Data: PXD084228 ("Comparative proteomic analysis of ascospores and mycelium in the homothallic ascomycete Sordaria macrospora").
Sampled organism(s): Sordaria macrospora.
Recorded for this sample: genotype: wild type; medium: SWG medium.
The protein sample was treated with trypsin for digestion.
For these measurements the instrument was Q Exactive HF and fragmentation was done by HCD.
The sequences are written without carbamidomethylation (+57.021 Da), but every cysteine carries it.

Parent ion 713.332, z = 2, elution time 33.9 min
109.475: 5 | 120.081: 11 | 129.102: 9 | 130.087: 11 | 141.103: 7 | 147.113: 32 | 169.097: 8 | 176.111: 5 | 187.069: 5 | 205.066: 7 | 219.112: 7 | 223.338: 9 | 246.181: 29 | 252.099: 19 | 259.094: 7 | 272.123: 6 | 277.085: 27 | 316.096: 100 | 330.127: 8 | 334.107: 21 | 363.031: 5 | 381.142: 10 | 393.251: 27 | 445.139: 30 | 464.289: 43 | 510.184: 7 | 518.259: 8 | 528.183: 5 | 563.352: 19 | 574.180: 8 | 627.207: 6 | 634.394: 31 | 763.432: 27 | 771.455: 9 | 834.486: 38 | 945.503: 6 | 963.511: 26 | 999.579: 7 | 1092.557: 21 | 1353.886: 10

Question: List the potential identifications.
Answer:
#1 EGM[Oxidation]EEAEAVAFVK (0.99)

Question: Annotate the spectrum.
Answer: b3-H2O+ (316.096); y4+ (464.289); y8+ (834.486); y1+ (147.113); y6+ (634.394); b4-H2O+ (445.139); y2+ (246.181); y3+ (393.251); y7+ (763.432); internal M[Oxidation]E (277.085); y9+ (963.511); y10+ (1092.557); b3+ (334.107); y5+ (563.352); Imm-F (120.081); y1-NH3+ (130.087); y1-H2O+ (129.102); internal EEA (330.127); b5-H2O+ (574.180); internal AF (219.112); internal GM[Oxidation] (205.066); internal EE (259.094); y9-H2O+ (945.503); internal AEA (272.123); b2+ (187.069)

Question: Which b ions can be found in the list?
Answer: b2 and b3.

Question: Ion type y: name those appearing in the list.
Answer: y1, y2, y3, y4, y5, y6, y7, y8, y9 and y10.